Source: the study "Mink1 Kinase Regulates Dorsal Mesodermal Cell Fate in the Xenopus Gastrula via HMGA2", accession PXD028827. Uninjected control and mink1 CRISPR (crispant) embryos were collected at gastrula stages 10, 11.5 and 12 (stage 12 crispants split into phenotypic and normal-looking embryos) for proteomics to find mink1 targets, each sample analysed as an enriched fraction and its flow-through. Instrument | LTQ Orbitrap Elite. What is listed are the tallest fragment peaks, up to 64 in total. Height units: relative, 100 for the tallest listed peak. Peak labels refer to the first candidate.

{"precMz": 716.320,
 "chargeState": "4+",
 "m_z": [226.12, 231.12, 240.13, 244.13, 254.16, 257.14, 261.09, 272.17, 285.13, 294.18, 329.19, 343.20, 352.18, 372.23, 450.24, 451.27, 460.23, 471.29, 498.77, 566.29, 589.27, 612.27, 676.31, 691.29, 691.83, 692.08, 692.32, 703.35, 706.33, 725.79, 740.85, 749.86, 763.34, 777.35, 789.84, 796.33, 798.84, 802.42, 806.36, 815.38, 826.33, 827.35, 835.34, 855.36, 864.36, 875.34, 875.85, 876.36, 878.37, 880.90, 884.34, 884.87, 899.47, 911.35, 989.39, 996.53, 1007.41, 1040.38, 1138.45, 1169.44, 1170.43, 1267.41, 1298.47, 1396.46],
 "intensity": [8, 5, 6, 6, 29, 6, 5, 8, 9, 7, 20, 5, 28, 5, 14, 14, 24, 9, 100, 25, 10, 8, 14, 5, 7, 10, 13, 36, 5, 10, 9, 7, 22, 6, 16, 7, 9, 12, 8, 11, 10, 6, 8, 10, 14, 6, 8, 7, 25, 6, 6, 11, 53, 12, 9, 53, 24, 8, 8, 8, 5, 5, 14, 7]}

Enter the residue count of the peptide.
It has 24 residues.

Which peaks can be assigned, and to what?
y3 +IYR: 451.27
y4 +D: 566.29
y5 +H: 703.35
y5²⁺: 352.18
y6 +V: 802.42
y7 +P: 899.47
y7²⁺: 450.24
y8 +P: 996.53
y8²⁺: 498.77
b2 +RP: 254.16
b5 +NED: 612.27
b10: 1267.41
b11 +E: 1396.46
b15²⁺: 884.34
b7-H3PO4: 796.33
b8-H3PO4: 911.35
b9-H3PO4: 1040.38
b10-H3PO4: 1169.44
b11-H3PO4: 1298.47
b15-H3PO4²⁺: 835.34
b15-H2O²⁺: 875.34
p-H3PO4⁴⁺: 691.83
int. GSV-H2O: 226.12
int. GSV: 244.13
int. VPP: 294.18
int. GSVV: 343.20
int. KGSV: 372.23
p-H3PO4⁴⁺+i: 692.08
p-H3PO4⁴⁺+2i: 692.32
b15-H2O²⁺+i: 875.85
b15-H2O²⁺+2i: 876.36
b10-H3PO4+i: 1170.43

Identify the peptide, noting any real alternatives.
RPNEDS(ph)DDEEEKGSVVPPVHDIYR
Probability correct: 99%

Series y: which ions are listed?
y3, y4, y5, y6, y7 and y8.

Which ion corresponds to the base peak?
m/z 498.77 = y8²⁺; the last 8 residues (PPVHDIYR), charge 2+.